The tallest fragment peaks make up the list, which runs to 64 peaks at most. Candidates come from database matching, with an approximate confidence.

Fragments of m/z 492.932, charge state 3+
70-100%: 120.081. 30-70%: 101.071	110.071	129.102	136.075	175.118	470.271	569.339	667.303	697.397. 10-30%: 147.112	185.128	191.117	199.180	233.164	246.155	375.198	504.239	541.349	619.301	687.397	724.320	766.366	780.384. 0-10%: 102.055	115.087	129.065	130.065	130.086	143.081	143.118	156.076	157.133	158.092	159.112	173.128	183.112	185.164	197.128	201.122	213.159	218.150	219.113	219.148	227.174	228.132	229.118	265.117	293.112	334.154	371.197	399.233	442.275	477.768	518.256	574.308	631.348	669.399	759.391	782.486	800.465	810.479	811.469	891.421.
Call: RELAVQIYEEAR
ID confidence: 0.99
Mods: none
Bonds covered: 9 of 11
Specificity: one end was not made by the enzyme
Explained peaks:
136.075 immonium Y
667.303 y5
470.271 b4
569.339 b5
697.397 b6
175.118 y1
101.071 immonium Q
780.384 y6
504.239 y4
191.117 b3-H2O²⁺
246.155 y2
375.198 y3
185.128 internal-LA
157.133 internal-LA-CO
891.421 y7-NH3
102.055 immonium E
442.275 a4
810.479 b7
399.233 b3
158.092 y1-NH3
265.117 internal-YE-CO
334.154 y5²⁺
293.112 internal-YE
782.486 a7
669.399 a6
228.132 internal-VQ

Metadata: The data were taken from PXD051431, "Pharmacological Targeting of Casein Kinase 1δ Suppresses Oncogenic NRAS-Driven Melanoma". Taxonomy: Homo sapiens. The study asks how oncogenic NRAS Q61 mutants are stabilised in melanoma and identifies CK1δ and the deubiquitinase USP46 as regulators. Tandem affinity purification coupled to mass spectrometry was used to find interactors of FLAG-S-tagged NRAS Q61R and USP46, compared with an empty vector control, in melanoma cells. The sample: material: cells; treatment: bait: FLAG-S-USP46; extract: tandem affinity purification (anti-FLAG then S-protein). Protease for the digest: trypsin. Which instrument and fragmentation? Q Exactive and HCD.